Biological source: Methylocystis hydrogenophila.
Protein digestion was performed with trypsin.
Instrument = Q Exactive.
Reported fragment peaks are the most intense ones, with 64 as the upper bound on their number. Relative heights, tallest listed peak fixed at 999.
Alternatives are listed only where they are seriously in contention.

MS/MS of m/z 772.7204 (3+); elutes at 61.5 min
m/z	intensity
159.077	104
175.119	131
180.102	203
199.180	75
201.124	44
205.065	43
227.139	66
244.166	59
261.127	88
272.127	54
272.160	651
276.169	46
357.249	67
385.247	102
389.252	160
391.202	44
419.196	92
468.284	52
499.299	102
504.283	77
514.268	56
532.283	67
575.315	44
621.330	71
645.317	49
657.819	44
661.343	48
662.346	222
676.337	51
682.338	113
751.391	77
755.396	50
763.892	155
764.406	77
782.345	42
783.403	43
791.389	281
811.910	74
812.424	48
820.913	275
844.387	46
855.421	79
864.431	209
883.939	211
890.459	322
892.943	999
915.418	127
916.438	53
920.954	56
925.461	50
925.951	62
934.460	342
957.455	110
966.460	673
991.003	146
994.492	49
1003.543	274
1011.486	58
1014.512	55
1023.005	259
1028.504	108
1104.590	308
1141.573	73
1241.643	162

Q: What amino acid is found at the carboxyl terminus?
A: Arginine, symbol R.

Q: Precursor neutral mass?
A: Result 2315.139 Da; calc: (m/z − 1.00728) × 3.

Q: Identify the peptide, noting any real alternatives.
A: TGIIM[+15.9949]GSGGPSTHTLVESADITR (99%)

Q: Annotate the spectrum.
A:
159.077 b2
175.119 y1
205.065 internal M[+15.9949]G
244.166 a3
261.127 internal IM[+15.9949]
272.160 b3
276.169 y2
357.249 a4
385.247 b4
389.252 y3
468.284 b5-CH4SO
504.283 y4
514.268 b5-H2O
532.283 b5
575.315 y5
621.330 y11^2+
645.317 y6-NH3
662.346 y6
676.337 b7
682.338 y20^3+
751.391 precursor-CH4SO^3+
763.892 y14^2+
783.403 y15-H2O^2+
791.389 y7
811.910 y16-H2O^2+
820.913 y16^2+
855.421 y17-H2O^2+
864.431 y17^2+
883.939 y18-H2O^2+
890.459 y8
892.943 y18^2+
934.460 y19-CH4SO^2+
957.455 y19-H2O^2+
966.460 y19^2+
991.003 y20-CH4SO^2+
1003.543 y9
1023.005 y20^2+
1104.590 y10
1241.643 y11